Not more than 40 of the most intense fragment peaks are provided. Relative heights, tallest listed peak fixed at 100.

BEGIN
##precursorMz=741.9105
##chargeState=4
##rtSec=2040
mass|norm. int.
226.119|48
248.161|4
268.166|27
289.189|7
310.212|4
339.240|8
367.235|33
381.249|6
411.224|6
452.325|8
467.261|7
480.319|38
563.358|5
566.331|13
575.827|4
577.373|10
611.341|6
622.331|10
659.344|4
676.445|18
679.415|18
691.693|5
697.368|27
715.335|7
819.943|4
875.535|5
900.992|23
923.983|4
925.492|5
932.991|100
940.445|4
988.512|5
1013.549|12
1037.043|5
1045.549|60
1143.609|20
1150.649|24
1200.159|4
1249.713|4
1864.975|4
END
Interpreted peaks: 248.161 is y2 +TK | 411.224 is y3 +Y | 611.341 is y5 +TV | 925.492 is y8 +AKD | 1150.649 is y10 +PK | 575.827 is y10 2+ | 1249.713 is y11 +V | 819.943 is y14 2+ +IM[+15.9949]E | 1864.975 is y16 +PE | 932.991 is y16 2+ | 622.331 is y16 3+ | 1045.549 is y18 2+ +PQ | 697.368 is y18 3+ | 1143.609 is y20 2+ +PV | 1200.159 is y21 2+ +L | 467.261 is b5 | 566.331 is b6 +V | 679.415 is b7 +L | 875.535 is b9 +PV | 900.992 is y16-CH4SO 2+ | 923.983 is y16-H2O 2+ | 988.512 is y17-NH3 2+ | 1013.549 is y18-CH4SO 2+ | 1037.043 is y18-NH3 2+ | 226.119 is int. QP | 268.166 is int. PAV | 310.212 is int. VLP | 367.235 is int. PAVV | 480.319 is int. PAVVL | 577.373 is int. PAVVLP | 715.335 is int. PEIM[+15.9949]EV
Best match: AQPAVVLPVPQPEIM[+15.9949]EVPKAKDTVYTK
How sure: fairly confident
Intensity explained: 89% | Organism: Homo sapiens | Order not fixed by the main ion series: A1-V5, P8-V9, P10-Q11, P12-E13, I14-E16, P18-K19, A20-D22, T23-V24, T26-K27

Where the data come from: Species: Homo sapiens. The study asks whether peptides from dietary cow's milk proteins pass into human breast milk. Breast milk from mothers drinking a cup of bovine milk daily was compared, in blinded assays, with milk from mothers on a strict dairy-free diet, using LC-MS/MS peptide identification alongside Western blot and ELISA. Sample conditions: material: breast milk. Fragmentation method: HCD.